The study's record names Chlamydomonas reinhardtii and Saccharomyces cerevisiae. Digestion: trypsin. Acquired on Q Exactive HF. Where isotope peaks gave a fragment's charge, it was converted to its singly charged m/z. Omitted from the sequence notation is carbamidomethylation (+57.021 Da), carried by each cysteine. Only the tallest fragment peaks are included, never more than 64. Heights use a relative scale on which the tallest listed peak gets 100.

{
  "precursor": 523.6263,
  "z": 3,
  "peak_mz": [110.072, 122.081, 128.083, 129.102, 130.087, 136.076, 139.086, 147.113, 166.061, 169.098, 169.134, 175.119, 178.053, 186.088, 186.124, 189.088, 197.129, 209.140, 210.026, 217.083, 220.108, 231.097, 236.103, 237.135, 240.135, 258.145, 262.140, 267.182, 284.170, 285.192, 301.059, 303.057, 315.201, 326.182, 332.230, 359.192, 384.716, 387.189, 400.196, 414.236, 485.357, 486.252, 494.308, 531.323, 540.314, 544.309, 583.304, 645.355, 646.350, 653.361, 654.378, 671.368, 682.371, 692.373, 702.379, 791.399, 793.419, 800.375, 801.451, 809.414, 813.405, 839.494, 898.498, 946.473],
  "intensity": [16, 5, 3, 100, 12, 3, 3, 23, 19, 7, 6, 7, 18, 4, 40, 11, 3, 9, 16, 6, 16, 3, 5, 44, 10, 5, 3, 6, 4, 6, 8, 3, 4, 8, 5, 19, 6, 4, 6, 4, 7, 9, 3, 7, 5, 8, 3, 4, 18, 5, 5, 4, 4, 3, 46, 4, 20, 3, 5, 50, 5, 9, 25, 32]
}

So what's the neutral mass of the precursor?
It is 1567.857 Da, since (m/z − 1.00728) × 3 gives that value.

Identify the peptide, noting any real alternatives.
GKVEKEPVGTGKPDK
How sure: 0.99

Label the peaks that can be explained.
ion	m/z
y1-H2O	129.102
y1-NH3	130.087
y1	147.113
b2-NH3	169.098
b2	186.124
int. VGT-H2O	240.135
int. VGT	258.145
y2	262.140
b3-H2O	267.182
b3	285.192
y3	359.192
b7++	384.716
int. EKE	387.189
b4	414.236
int. VEKE	486.252
int. PVGTGK	540.314
y5	544.309
y6	645.355
b6-H2O	653.361
b6	671.368
y13++	692.373
y7	702.379
y8	801.451
y9	898.498

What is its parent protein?
Ribosome biogenesis protein TSR1 (TSR1, Q07381, Saccharomyces cerevisiae), residues 33 to 47.